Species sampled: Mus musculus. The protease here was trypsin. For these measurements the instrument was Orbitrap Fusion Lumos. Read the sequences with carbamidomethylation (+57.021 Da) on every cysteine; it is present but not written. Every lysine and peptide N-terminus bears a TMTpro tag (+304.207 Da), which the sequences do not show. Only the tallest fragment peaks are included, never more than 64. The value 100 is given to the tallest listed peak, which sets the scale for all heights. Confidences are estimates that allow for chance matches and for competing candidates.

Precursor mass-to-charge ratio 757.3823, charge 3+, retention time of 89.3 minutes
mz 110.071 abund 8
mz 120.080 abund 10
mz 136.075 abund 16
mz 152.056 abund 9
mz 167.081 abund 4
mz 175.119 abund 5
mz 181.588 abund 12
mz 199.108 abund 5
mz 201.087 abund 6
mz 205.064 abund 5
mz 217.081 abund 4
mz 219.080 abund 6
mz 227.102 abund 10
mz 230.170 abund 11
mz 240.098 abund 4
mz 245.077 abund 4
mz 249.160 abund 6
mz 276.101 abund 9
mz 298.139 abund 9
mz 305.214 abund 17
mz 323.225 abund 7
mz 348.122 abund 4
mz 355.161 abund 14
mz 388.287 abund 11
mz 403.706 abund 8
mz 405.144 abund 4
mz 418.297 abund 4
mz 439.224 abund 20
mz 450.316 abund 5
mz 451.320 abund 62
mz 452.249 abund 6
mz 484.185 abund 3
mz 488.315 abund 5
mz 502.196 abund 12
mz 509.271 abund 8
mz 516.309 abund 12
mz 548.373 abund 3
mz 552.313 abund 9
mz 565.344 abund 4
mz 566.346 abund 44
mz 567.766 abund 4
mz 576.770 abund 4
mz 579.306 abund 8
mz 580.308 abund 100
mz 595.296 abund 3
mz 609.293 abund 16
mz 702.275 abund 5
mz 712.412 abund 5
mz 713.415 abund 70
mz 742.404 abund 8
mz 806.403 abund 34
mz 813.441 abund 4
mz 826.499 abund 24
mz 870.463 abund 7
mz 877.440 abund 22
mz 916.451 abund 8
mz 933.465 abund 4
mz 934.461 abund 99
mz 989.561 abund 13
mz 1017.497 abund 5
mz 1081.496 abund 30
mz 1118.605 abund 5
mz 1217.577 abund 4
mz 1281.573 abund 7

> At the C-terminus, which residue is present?
Lysine (K).

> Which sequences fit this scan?
M(+15.99)GAPEAGM(+15.99)AEYLFDK
Assignment confidence: confident

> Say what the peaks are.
{"imm. F": 120.080, "imm. Y": 136.075, "int(PE-CO)": 199.108, "int(EA)": 201.087, "int(GM(+15.99))": 205.064, "int(M(+15.99)A)": 219.080, "int(PE)": 227.102, "int(AGM(+15.99))": 276.101, "int(APE)": 298.139, "whole tag": 305.214, "int(M(+15.99)AE)": 348.122, "int(GAPE)": 355.161, "int(EAGM(+15.99))": 405.144, "y1": 451.320, "b1": 452.249, "int(PEAGM(+15.99))": 502.196, "b2": 509.271, "b3-CH4SO": 516.309, "a3": 552.313, "y2": 566.346, "b3": 580.308, "y3": 713.415, "b5-CH4SO": 742.404, "b5": 806.403, "b6-CH4SO": 813.441, "y4": 826.499, "b7-CH4SO": 870.463, "b6": 877.440, "b7-H2O": 916.451, "b7": 934.461, "y5": 989.561, "b8-CH4SO": 1017.497, "b8": 1081.496, "y6": 1118.605, "b10-CH4SO": 1217.577, "b10": 1281.573}